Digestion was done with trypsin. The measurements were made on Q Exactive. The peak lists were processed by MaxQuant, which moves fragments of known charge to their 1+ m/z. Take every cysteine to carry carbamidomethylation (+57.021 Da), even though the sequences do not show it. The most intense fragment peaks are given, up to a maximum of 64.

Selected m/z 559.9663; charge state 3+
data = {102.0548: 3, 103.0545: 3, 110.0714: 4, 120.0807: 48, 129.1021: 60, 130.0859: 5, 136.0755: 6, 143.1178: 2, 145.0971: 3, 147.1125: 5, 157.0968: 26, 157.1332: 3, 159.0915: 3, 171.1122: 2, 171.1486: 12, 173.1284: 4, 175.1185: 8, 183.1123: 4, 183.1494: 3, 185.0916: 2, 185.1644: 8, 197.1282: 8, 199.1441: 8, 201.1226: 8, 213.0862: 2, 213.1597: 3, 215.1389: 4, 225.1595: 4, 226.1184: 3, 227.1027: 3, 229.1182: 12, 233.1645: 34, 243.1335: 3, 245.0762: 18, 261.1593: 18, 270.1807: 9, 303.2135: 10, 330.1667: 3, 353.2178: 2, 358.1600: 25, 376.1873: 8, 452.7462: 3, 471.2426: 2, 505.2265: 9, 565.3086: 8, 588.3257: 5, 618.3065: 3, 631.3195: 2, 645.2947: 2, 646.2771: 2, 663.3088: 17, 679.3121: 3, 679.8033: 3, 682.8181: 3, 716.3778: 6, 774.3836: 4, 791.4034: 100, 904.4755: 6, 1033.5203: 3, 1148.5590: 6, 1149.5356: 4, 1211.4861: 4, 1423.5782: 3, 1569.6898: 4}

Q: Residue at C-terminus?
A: K = lysine.

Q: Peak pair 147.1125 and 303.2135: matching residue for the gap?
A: The gap amounts to 156.1010; the matching residue is arginine (R) at residue mass 156.1011.

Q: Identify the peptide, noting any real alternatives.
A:
* GVLFLDEIPEFDRK [good]
* GVLFLDELPEFDRK [speculative]
These differ only by I and L, which have the same mass.

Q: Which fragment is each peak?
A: 102.0548 Imm-E | 120.0807 Imm-F | 129.1021 a2+ | 130.0859 y1-NH3+ | 147.1125 y1+ | 157.0968 b2+ | 185.1644 internal-VL-CO | 201.1226 internal-LD-CO | 213.1597 internal-VL | 215.1389 internal-EI-CO | 227.1027 internal-PE | 229.1182 internal-LD | 233.1645 internal-LF-CO | 243.1335 internal-EI | 245.0762 internal-DE | 261.1593 internal-LF | 270.1807 b3+ | 303.2135 y2+ | 358.1600 internal-LDE | 376.1873 internal-FLD | 452.7462 y7++ | 471.2426 internal-LDEI | 505.2265 internal-FLDE | 565.3086 y4+ | 631.3195 y10++ | 645.2947 internal-PEFDR | 774.3836 y6-NH3+ | 791.4034 y6+ | 1033.5203 y8+ | 1148.5590 y9+

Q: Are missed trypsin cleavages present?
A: No cut occurred after R13, so the count is 1.

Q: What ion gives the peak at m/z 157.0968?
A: For m/z 157.0968, the assignment is b2+: the first 2 residues (GV), charge 1+.

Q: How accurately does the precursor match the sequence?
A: Error in ppm: -0.2 (calculated m/z 559.9664).

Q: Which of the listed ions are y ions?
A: y1, y2, y4, y6, y7, y8, y9 and y10.